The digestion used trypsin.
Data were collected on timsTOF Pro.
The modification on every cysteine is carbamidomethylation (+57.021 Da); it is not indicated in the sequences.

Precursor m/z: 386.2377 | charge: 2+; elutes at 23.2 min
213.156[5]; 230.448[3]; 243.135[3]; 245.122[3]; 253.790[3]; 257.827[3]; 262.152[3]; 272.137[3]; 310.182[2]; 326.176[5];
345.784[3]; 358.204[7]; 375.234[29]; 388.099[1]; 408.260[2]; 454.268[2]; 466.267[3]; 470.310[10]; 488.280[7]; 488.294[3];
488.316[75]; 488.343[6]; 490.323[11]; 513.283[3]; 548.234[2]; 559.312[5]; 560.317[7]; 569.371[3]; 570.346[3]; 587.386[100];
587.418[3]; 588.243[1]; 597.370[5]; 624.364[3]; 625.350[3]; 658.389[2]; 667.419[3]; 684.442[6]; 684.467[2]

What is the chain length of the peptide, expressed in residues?
Peptide length = 7 residues.

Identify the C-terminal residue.
The residue is arginine (R).

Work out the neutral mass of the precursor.
770.461 Da, which is the difference m/z − 1.00728 multiplied by 2.

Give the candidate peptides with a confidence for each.
#1 SPVILSR: 99%

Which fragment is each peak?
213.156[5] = none; 230.448[3] = none; 243.135[3] = none; 245.122[3] = y2-NH3; 253.790[3] = none; 257.827[3] = none; 262.152[3] = y2; 272.137[3] = none; 310.182[2] = none; 326.176[5] = none;
345.784[3] = none; 358.204[7] = y3-NH3; 375.234[29] = y3; 388.099[1] = none; 408.260[2] = none; 454.268[2] = none; 466.267[3] = none; 470.310[10] = y4-H2O; 488.280[7] = none; 488.294[3] = none;
488.316[75] = y4; 488.343[6] = none; 490.323[11] = none; 513.283[3] = none; 548.234[2] = none; 559.312[5] = none; 560.317[7] = none; 569.371[3] = y5-H2O; 570.346[3] = none; 587.386[100] = y5;
587.418[3] = none; 588.243[1] = none; 597.370[5] = b6; 624.364[3] = none; 625.350[3] = none; 658.389[2] = none; 667.419[3] = y6-NH3; 684.442[6] = y6; 684.467[2] = none

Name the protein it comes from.
Probable coniferyl aldehyde dehydrogenase (calB, Q9A777), residues 231 to 237.